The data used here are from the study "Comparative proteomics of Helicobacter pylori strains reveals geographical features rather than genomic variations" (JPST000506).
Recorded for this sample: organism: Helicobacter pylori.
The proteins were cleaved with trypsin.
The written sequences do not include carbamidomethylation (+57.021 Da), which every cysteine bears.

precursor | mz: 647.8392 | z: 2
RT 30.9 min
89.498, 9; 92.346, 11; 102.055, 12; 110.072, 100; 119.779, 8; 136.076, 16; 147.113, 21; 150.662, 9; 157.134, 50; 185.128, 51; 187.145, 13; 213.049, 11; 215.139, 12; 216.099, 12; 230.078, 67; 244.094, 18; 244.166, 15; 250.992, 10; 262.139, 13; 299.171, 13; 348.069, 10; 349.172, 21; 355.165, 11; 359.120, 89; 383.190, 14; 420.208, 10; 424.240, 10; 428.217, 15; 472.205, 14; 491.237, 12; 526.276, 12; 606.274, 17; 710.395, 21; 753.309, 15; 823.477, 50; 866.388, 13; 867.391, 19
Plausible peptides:
  NDEILAINHQK (99%)
Chemical formula: C55H91N17O19 | Monoisotopic mass: 1293.6677 Da | Precursor mass error: -3.0 ppm | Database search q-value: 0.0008 | Precursor neutral mass: 1293.664 Da | Order not fixed by the main ion series: N1-D2, A6-I7, N8-Q10
Ions assigned:
y(1)	147.113
y(4)	526.276
y(6)	710.395
y(7)	823.477
b(2)	230.078
b(3)	359.120
b(4)	472.205
b(2)-NH3	213.049
immonium E	102.055
immonium H	110.072
Probable co-eluting peptide: LANELM[Oxidation]DAASDK, charge 2, m/z 647.30; its peaks: b(2) 185.128, y(2) 262.139, b(3) 299.171, y(3) 349.172, y(4) 420.208, b(4) 428.217, y(6) 606.274, y(7) 753.309, y(8) 866.388